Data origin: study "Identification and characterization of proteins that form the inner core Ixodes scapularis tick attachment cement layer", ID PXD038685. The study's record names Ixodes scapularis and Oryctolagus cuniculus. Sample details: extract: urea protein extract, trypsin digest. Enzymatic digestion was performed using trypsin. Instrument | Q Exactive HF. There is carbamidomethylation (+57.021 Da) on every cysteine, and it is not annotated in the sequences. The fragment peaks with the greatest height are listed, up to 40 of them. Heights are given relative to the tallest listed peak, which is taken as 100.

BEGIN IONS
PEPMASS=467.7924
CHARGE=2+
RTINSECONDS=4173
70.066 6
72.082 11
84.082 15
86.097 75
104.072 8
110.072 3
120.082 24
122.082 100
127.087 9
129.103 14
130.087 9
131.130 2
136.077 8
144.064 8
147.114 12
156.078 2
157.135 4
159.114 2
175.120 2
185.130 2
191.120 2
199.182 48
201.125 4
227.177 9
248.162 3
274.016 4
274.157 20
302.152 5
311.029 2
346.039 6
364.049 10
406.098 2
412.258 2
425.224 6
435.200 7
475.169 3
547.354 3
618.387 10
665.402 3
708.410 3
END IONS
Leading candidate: no reliable match
Neutral mass: 933.570 Da